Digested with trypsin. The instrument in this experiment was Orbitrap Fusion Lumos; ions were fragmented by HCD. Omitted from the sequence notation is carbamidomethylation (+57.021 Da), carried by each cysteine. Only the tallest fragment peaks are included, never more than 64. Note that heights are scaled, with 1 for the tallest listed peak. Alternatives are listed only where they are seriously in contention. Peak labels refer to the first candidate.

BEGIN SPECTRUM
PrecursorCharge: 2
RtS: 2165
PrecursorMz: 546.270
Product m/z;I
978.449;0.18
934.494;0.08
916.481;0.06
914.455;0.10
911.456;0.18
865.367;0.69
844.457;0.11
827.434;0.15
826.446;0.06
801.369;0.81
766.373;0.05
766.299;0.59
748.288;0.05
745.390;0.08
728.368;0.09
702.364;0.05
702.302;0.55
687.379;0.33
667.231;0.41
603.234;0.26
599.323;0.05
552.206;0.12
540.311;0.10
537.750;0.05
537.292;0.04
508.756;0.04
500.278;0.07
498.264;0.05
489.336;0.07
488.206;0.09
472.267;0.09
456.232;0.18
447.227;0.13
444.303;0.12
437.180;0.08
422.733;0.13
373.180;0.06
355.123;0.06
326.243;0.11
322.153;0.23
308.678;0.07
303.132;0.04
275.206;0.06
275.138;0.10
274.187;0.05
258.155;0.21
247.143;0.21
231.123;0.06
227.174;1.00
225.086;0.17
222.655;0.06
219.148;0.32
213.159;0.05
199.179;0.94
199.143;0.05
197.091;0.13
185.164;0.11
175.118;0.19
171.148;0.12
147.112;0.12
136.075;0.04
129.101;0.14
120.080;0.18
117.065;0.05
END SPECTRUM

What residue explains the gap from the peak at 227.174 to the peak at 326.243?
For a gap of 99.069, the match is valine (V), with residue mass 99.068.

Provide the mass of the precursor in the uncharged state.
From (m/z − 1.00728) × 2 we get 1090.525 Da.

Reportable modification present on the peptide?
Modified: yes (oxidation on M8).

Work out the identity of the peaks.
internal VV-CO 171.148
y1 175.118
internal LV-CO 185.164
internal VV 199.143
a2 199.179
internal LV 213.159
b2 227.174
y2-CH4SO 258.155
y2 322.153
b3 326.243
y3-CH4SO 373.180
y3 437.180
y4-CH4SO 488.206
y4 552.206
y5-CH4SO 603.234
y5 667.231
y6-CH4SO 702.302
y6-H2O 748.288
y6 766.299
y7-CH4SO 801.369
y7 865.367
y8-CH4SO 914.455
y8 978.449

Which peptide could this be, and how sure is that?
ILVVDDDM[+15.9949]R
ID confidence: 0.99
Also possible: nothing close

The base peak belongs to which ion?
The signal at m/z 227.174 corresponds to b2, namely the first 2 residues (IL), charge 1+.

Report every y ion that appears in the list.
y1, y2, y3, y4, y5, y6, y7 and y8.

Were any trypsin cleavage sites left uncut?
Zero missed sites.